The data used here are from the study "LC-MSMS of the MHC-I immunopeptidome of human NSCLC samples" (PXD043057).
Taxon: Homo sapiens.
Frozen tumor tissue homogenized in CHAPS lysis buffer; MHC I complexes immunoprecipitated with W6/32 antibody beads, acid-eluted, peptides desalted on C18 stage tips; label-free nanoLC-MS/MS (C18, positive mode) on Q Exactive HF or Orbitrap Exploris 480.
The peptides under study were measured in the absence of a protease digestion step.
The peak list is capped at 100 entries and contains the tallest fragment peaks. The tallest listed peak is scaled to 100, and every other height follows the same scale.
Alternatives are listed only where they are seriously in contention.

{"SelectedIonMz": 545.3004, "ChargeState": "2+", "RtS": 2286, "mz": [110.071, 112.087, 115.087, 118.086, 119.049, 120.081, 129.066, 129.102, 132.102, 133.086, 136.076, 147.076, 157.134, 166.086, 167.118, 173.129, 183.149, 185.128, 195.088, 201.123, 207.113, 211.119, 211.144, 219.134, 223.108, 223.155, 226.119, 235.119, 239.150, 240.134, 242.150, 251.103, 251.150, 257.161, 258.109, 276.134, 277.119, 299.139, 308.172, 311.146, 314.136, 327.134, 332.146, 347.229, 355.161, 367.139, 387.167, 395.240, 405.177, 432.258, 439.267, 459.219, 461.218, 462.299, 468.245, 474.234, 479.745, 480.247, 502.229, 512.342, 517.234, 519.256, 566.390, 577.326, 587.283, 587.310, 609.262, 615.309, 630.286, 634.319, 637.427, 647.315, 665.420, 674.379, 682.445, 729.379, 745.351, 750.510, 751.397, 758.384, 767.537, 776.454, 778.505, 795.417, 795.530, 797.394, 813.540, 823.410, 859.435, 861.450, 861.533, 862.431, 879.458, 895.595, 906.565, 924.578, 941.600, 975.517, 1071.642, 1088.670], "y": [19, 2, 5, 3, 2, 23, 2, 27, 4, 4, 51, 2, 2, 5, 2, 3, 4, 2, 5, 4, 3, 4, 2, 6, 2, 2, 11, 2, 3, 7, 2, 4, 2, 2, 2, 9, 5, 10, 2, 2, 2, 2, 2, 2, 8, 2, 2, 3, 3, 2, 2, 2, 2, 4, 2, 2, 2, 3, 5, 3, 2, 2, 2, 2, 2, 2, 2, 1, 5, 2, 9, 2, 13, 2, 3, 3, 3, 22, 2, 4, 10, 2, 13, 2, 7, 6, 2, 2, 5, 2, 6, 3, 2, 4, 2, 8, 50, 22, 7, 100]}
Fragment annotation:
imm F 120.081
y2 219.134
y2-H2O 201.123
a2 183.149
y1 118.086
y8-NH3^2 480.247
y7-NH3 862.431
y3 347.229
y6 751.397
b2 211.144
y7-H2O 861.450
b4 468.245
y7 879.458
b5 615.309
Rank 1: IPQEFQKTV 0.90
Modified residues: none
Elemental formula: C50H80N12O15
Calculated monoisotopic mass: 1088.5866 Da
Precursor error: -0.3 ppm
Intensity explained: 9%
Bonds covered: 7 of 8
From protein: Secretory carrier-associated membrane protein 3 (SCAMP3, O14828)
Position in protein: 156-164
Protein's organism: Homo sapiens
Residues the ladder does not order: I1-P2